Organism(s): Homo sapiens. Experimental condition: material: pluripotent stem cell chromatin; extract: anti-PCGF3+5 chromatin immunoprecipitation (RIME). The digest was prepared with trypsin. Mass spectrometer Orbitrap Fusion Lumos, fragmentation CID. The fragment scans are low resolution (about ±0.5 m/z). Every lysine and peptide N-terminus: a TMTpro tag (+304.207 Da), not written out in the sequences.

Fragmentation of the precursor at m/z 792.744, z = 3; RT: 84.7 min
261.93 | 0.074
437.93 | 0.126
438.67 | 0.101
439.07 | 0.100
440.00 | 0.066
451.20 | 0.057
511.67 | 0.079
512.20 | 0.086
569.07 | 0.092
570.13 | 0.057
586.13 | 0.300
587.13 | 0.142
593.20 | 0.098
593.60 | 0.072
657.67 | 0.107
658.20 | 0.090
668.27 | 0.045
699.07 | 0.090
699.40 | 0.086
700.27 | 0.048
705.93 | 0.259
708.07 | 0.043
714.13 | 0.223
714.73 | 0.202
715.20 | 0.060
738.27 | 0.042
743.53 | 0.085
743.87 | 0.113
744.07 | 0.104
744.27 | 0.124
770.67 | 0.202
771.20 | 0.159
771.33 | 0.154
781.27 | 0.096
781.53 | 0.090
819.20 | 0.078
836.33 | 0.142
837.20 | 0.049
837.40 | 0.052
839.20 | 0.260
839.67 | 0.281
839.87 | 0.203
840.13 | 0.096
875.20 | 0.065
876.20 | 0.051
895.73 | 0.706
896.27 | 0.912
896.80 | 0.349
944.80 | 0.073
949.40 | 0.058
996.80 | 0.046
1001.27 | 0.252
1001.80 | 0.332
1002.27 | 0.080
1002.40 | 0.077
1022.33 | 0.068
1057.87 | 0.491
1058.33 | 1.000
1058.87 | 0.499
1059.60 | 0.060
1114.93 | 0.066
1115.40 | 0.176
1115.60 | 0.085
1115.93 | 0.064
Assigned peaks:
261.93,y2
586.13,y5
587.13,y5+i
658.20,b8(2+)
699.40,y6
700.27,y6+i
714.73,b9(2+)
771.20,b10(2+)
836.33,y7
837.20,y7+i
839.67,b11(2+)
896.27,b12(2+)
944.80,b13(2+)
949.40,y8
1001.80,b14(2+)
1022.33,b6
1058.33,b15(2+)
1115.40,b16(2+)
Leading candidate: EQQNAFYEILHLPNLNE
Probability: 0.99
Next best: none found
Mods: only the fixed ones; Chemical formula: C101[13C]7H163N25[15N]2O33; Monoisotopic mass: 2375.2082 Da; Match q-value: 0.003; Observed mass: 2375.210 Da; Residues the ladder does not order: E1-F6, Y7-E8